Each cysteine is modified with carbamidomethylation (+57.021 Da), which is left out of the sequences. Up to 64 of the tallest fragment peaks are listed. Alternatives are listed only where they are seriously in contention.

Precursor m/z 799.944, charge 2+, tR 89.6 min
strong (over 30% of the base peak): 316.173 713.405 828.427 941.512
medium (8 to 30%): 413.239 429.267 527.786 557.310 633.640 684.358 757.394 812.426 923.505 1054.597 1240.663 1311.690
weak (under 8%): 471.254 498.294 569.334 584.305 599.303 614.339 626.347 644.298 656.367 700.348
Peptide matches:
* ALMLQGVDLLADAVAV 99%
Modified residues: none
Monoisotopic mass: 1597.8749 Da
Matched intensity: 68%
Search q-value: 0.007
Protein: 60 kDa heat shock protein, mitochondrial (HSPD1, P10809)
Protein's organism: Homo sapiens
Measured neutral mass: 1597.873 Da
Order not shown by the fragments: A1-M3, L4-Q5, A11-D12, V14-V16
Peak annotations: [(941.512, "b9"), (828.427, "b8"), (713.405, "b7"), (316.173, "b3"), (1240.663, "b12"), (923.505, "b9-18"), (1054.597, "b10"), (557.310, "b5"), (1311.690, "b13"), (413.239, "int DLLA"), (614.339, "b6")]

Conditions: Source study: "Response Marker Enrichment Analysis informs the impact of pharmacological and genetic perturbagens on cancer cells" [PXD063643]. The sample analysed here came from Homo sapiens. This study builds and validates an enrichment method, Response Marker Enrichment Analysis, for inferring the effects of drugs on cancer cells from proteomics data. In this phosphoproteomics set, three acute myeloid leukaemia cell lines (P31/FUJ, MV4-11, HL-60) were treated with cytarabine for 2, 6 or 24 hours or left as controls, in triplicate, to build compound activity marker signatures. The enzyme used for digestion was trypsin. The peptides were measured on Q Exactive.